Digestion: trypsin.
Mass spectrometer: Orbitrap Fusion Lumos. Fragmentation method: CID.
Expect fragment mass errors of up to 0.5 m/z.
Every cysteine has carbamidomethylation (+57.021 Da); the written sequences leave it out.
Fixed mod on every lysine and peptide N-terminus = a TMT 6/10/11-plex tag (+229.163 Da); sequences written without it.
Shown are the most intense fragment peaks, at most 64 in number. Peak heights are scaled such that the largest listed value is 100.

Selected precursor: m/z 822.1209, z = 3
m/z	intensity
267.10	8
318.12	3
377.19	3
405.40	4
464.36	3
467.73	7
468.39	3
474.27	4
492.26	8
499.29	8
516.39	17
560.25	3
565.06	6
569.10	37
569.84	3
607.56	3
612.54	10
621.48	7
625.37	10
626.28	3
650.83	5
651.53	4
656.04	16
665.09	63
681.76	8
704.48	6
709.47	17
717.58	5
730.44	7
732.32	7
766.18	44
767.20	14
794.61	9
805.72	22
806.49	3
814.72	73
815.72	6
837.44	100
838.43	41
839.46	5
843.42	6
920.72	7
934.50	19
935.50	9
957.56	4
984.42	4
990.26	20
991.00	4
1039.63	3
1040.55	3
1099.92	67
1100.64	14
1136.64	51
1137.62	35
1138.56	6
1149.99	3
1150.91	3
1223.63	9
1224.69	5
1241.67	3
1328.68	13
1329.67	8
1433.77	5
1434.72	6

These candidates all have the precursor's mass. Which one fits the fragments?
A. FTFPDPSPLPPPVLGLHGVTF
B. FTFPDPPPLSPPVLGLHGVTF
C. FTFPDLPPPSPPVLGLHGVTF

B
Counting the matched b and y ions gives 17 for A, 22 for B and 19 for C.

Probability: 99%
Labelled peaks: 837.44 -> b(5) | 814.72 -> y(16)++ | 1099.92 -> b(19)++ | 665.09 -> b(10)++ | 1136.64 -> y(11) | 766.18 -> y(15)++ | 838.43 -> b(5) isotope | 569.10 -> y(11)++ | 1137.62 -> y(11) isotope | 805.72 -> y(16)-H2O++ | 934.50 -> b(6) | 516.39 -> b(7)++ | 656.04 -> b(10)-H2O++ | 1100.64 -> a(8) | 1328.68 -> b(10) | 625.37 -> b(3) | 612.54 -> y(12)++ | 935.50 -> b(6) isotope | 1223.63 -> y(12) | 1329.67 -> b(10) isotope | 267.10 -> y(2) | 730.44 -> y(7) | 920.72 -> y(18)++ | 843.42 -> y(8) | 1224.69 -> y(12) isotope | 717.58 -> y(14)++ | 1433.77 -> y(14) | 560.25 -> y(5) | 626.28 -> b(3) isotope | 1039.63 -> y(10) | 377.19 -> b(1) | 1241.67 -> b(9)